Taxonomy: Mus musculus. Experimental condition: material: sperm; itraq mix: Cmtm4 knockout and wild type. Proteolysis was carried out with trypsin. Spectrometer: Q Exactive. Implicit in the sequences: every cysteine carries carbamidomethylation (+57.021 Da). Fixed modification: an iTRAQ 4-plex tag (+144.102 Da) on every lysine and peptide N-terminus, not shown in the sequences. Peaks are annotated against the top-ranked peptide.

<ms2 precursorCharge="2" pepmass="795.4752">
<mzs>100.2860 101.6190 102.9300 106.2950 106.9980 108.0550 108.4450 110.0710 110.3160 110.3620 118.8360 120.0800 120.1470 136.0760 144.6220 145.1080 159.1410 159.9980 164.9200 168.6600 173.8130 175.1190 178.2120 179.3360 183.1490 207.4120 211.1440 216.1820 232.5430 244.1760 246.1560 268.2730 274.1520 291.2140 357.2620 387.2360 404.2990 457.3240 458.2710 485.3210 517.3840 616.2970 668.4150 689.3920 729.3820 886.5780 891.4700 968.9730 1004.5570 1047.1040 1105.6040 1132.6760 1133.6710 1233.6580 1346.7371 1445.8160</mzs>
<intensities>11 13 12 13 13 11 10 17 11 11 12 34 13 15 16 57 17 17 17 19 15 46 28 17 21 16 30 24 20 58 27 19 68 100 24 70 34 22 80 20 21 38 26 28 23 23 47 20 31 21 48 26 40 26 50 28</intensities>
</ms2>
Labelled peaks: y1 +K = 291.21; y2 +I = 404.30; y3 +L = 517.38; y8 = 1132.68; b1 +E = 274.15; b2 +L = 387.24; b3 +A = 458.27; b5 +PL = 668.42; a1 = 246.16; internal PLFEE = 616.30; internal PLFEEL = 729.38; imm(F) = 120.08; tag ion = 145.11
Best match: ELAPLFEELIK
Match probability: 99%
Also possible: none in contention
Mass error: +2.4 ppm | Bond coverage: 7 of 10 | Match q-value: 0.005 | Organism: Mus musculus